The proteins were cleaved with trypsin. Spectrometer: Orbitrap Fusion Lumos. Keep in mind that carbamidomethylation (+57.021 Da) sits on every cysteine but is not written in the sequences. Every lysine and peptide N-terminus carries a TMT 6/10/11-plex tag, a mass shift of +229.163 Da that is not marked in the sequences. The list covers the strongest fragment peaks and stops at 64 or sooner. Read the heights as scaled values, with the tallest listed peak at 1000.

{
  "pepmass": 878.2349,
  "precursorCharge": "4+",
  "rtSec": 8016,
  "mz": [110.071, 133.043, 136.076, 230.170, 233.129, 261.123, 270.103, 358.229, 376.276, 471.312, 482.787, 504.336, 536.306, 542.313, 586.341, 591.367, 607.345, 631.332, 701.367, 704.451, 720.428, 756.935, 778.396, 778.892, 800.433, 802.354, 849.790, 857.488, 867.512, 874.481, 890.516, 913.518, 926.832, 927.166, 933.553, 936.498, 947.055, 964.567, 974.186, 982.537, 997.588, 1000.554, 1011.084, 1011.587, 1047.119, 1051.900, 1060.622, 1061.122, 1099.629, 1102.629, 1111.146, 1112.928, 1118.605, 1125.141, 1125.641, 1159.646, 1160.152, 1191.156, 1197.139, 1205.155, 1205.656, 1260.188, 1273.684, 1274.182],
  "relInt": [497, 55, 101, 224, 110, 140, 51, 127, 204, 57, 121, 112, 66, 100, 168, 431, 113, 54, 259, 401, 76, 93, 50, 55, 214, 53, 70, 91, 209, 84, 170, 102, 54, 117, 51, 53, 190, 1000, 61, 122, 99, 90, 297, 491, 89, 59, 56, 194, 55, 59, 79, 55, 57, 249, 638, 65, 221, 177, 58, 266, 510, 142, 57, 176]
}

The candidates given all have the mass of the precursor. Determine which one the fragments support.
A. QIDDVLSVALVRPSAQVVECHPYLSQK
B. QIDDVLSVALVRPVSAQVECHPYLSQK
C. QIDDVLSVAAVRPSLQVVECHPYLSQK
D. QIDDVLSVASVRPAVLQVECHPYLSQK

D, peptide QIDDVLSVASVRPAVLQVECHPYLSQK.

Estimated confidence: secure
Ions assigned: {"y1": 376.28, "y2": 504.34, "y3": 591.37, "y4": 704.45, "y5": 867.51, "y6": 964.57, "y6++": 482.79, "y8++": 631.33, "b1": 358.23, "b2": 471.31, "b3": 586.34, "b4": 701.37, "b5": 800.43, "b6": 913.52, "b7": 1000.55, "b8": 1099.63, "b12++": 756.94, "b15++": 890.52, "b16++": 947.06, "b17++": 1011.08, "b18++": 1060.62, "b19++": 1125.14, "b20++": 1205.16, "b21++": 1273.68, "y7-H2O++": 542.31, "y17-NH3++": 1118.61, "b7-H2O": 982.54, "int PY-CO": 233.13, "int PY": 261.12, "immonium H": 110.07, "immonium C(cam)": 133.04, "immonium Y": 136.08, "cleaved tag": 230.17, "b17++ isotope": 1011.59, "b19++ isotope": 1125.64, "b20++ isotope": 1205.66}